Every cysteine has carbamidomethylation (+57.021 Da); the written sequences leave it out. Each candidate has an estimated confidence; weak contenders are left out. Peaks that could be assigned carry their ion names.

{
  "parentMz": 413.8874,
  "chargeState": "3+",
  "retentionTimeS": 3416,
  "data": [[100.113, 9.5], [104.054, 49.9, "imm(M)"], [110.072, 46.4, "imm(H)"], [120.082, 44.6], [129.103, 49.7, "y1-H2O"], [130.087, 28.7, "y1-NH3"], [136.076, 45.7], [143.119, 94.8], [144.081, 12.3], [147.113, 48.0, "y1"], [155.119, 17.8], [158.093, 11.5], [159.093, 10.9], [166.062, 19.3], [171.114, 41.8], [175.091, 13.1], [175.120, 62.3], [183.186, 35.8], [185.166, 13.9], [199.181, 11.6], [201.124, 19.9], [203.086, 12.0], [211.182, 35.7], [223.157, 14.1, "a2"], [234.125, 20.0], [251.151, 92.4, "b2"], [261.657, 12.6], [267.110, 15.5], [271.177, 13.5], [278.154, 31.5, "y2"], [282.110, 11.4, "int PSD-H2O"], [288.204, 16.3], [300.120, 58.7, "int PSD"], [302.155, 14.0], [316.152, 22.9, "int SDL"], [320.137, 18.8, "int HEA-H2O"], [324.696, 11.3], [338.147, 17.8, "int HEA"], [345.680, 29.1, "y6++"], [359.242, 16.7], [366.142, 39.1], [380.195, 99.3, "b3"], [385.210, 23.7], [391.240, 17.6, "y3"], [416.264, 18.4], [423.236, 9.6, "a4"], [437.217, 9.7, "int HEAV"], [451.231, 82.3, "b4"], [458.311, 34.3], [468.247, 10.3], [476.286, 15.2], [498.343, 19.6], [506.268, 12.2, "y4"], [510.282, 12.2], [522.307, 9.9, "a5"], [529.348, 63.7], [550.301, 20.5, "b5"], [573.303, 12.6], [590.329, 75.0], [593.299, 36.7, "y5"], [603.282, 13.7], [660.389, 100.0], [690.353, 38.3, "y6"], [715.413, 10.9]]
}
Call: LHEAVPSDLMK, 0.99
Chemical formula: C54H90N14O17S; Explained intensity: 44%; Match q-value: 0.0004; Source protein: malate dehydrogenase (oxaloacetate-decarboxylating) (MAE1, Q5A4M2); Protein positions: 468-478; Order taken from the database: L1-H2

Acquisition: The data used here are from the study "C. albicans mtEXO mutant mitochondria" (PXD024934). The sample was obtained from Candida albicans. Sample conditions: material: isolated mitochondria; extract: FASP trypsin digest. Digestion: trypsin. Fragmentation: HCD; instrument: LTQ Orbitrap Elite.